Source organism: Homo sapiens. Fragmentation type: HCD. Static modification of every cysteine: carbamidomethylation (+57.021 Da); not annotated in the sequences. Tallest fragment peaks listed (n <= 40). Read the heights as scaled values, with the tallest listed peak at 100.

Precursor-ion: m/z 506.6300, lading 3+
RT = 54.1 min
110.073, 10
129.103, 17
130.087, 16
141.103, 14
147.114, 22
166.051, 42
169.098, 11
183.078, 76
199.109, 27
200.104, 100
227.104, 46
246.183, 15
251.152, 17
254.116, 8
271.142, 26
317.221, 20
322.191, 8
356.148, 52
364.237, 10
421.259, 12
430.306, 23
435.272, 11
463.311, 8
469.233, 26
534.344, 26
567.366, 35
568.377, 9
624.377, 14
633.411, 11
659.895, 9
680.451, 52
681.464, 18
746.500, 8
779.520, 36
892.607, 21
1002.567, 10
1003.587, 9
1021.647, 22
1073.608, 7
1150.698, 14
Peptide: AQAPEELVLHLAVK, almost certain
Modifications: none
Elemental formula: C69H116N18O20
Theoretical neutral mass: 1516.8613 Da
Backbone bonds with an ion: 12 of 13
Measured neutral mass: 1516.868 Da
Labelled peaks:
110.073, 10 [imm. H]
129.103, 17 [y1-H2O]
130.087, 16 [y1-NH3]
141.103, 14 [int. AP-CO]
147.114, 22 [y1]
166.051, 42 [none]
169.098, 11 [int. AP]
183.078, 76 [b2-NH3]
199.109, 27 [int. PE-CO]
200.104, 100 [b2]
227.104, 46 [int. PE]
246.183, 15 [y2]
251.152, 17 [int. LH]
254.116, 8 [b3-NH3]
271.142, 26 [b3]
317.221, 20 [y3]
322.191, 8 [int. HLA]
356.148, 52 [int. PEE]
364.237, 10 [int. LHL]
421.259, 12 [int. HLAV]
430.306, 23 [y4]
435.272, 11 [int. LHLA]
463.311, 8 [none]
469.233, 26 [int. PEEL]
534.344, 26 [none]
567.366, 35 [y5]
568.377, 9 [none]
624.377, 14 [y11^2+]
633.411, 11 [none]
659.895, 9 [y12^2+]
680.451, 52 [y6]
681.464, 18 [none]
746.500, 8 [none]
779.520, 36 [y7]
892.607, 21 [y8]
1002.567, 10 [none]
1003.587, 9 [none]
1021.647, 22 [y9]
1073.608, 7 [none]
1150.698, 14 [y10]